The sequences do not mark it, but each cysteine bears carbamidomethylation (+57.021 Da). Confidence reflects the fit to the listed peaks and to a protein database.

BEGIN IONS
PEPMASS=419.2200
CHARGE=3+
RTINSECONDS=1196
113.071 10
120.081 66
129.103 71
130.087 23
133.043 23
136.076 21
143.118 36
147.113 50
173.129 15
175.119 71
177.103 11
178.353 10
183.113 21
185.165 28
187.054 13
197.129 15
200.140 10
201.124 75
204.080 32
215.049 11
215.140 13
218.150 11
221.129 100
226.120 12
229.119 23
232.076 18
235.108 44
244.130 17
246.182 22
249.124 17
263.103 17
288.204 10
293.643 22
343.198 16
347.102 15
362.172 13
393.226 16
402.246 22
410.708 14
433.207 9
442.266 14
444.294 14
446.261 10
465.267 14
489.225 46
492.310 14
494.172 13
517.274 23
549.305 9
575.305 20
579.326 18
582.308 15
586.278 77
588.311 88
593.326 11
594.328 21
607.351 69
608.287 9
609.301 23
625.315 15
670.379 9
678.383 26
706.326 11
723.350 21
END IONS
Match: DLVDKVPPGCR
P(correct): 0.90
Not ruled out: none
Chemical formula: C53H90N16O17S | Calculated monoisotopic mass: 1254.6391 Da | Cleavages seen: 4 of 10 | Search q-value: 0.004 | Residues whose order the peaks leave open: D1-L2, V3-V6, P8-C10
Fragment matches:
mz,ion
133.043,imm C(cam)
175.119,y1
201.124,a2
229.119,b2
293.643,y5 2+
489.225,y4
586.278,y5
670.379,b6

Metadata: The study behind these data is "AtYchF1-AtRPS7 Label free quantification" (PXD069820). The sample material stems from Arabidopsis thaliana. Sample conditions: material: whole seedlings; time: 11 days old. Peptides were produced with trypsin as the protease. Setup: Orbitrap Fusion Lumos, HCD.